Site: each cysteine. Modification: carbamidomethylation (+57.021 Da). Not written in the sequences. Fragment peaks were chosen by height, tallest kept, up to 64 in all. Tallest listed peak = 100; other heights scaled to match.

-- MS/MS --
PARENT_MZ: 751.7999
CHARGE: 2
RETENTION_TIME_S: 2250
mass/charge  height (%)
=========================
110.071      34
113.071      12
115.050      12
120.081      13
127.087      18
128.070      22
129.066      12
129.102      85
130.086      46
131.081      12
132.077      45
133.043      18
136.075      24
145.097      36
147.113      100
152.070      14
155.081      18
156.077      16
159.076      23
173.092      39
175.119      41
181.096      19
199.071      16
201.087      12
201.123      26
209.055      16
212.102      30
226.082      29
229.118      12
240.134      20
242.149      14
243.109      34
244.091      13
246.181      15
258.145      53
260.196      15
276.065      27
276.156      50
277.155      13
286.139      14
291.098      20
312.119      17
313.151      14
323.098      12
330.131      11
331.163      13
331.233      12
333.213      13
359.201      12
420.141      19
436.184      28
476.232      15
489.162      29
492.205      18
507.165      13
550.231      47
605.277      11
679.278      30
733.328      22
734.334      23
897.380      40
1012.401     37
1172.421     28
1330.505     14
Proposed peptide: ATGTCDFAENCEK
How sure: confident, 99%
Modifications: only the fixed ones; Monoisotopic mass: 1501.5813 Da; Bond coverage: 9 of 12; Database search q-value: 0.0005; Protein's organism: Caenorhabditis elegans; Observed mass: 1501.585 Da; Residues the ladder does not order: A1-T2, G3-T4, F7-A8
Assigned peaks: 147.11 (y(1)) | 276.16 (y(2)) | 436.18 (y(3)) | 550.23 (y(4)) | 679.28 (y(5)) | 897.38 (y(7)) | 1012.40 (y(8)) | 1330.51 (y(11)) | 173.09 (b(2)) | 331.16 (b(4)) | 129.10 (y(1)-H2O) | 130.09 (y(1)-NH3) | 258.15 (y(2)-H2O) | 155.08 (b(2)-H2O) | 212.10 (b(3)-H2O) | 313.15 (b(4)-H2O) | 145.10 (a(2)) | 131.08 (internal TG-CO) | 159.08 (internal TG) | 201.09 (internal AE) | 226.08 (internal EN-H2O) | 244.09 (internal EN) | 276.07 (internal CD) | 120.08 (imm(F)) | 133.04 (imm(C(cam)))

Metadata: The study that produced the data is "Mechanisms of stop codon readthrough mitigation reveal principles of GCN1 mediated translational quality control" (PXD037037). Species in the dataset: Caenorhabditis elegans and Homo sapiens. Proteins were proteolysed with trypsin. Peptides were fragmented with HCD and the spectra were recorded on Q Exactive HF.